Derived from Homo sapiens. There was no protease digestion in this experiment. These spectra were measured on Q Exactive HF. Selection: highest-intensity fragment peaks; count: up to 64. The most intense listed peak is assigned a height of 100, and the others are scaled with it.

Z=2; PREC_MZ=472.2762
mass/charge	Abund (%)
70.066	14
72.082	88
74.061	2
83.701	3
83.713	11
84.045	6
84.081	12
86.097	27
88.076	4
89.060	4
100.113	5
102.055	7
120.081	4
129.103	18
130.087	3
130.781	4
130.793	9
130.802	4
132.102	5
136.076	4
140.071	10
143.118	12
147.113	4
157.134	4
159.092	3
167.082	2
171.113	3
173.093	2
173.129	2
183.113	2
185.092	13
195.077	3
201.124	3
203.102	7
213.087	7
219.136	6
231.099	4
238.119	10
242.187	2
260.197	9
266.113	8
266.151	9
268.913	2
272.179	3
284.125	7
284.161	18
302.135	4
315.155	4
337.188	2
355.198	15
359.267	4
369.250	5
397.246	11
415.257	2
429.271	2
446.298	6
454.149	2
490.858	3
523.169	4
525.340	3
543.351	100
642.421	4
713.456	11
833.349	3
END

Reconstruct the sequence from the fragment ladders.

The uncharged mass of the precursor at m/z 472.2762 (2+) is 942.538 Da.

Reading the y ions from the C-terminus, with water plus a proton (19.018) as the start:
y1 147.113: +128.095 = K
y2 260.197: +113.084 = L/I
y3 359.267: +99.070 = V
y4 446.298: +87.031 = S
y5 543.351: +97.053 = P
y6 642.421: +99.070 = V
y7 713.456: +71.035 = A
What remains between the final y ion and the whole peptide (MH+)? 230.09 = possibly E + T, or M + V (order not shown)

b series (read from the N-terminus; start 1.007, a proton):
b2 231.099: +230.092 = possibly E + T, or M + V (order not shown)
b3 302.135: +71.036 = A

From these steps alone: [230.092]AVPSVLK. L stands for leucine or isoleucine, which have the same mass.

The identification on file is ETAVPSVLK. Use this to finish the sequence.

- ET: calculated 230.090, observed 230.092
Peptide mass: 942.539 Da (calculated).

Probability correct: 99%
Ions assigned: [(543.351, "y5"), (72.082, "imm V"), (86.097, "imm L/I"), (284.161, "int(VPS)"), (129.103, "y1-H2O"), (355.198, "int(AVPS)"), (70.066, "imm P"), (185.092, "int(PS)"), (84.081, "imm K-NH3"), (143.118, "int(AV-CO)"), (713.456, "y7"), (397.246, "int(PSVL)"), (260.197, "y2"), (266.151, "int(VPS-H2O)"), (284.125, "b3-H2O"), (203.102, "a2"), (213.087, "b2-H2O"), (102.055, "a1"), (446.298, "y4"), (84.045, "imm E-H2O"), (147.113, "y1"), (302.135, "b3"), (359.267, "y3"), (231.099, "b2"), (642.421, "y6"), (272.179, "y5^2+"), (525.340, "y5-H2O"), (171.113, "int(AV)"), (130.087, "y1-NH3"), (74.061, "imm T"), (429.271, "y4-NH3"), (242.187, "y2-H2O"), (167.082, "int(PS-H2O)"), (173.093, "int(TA)")]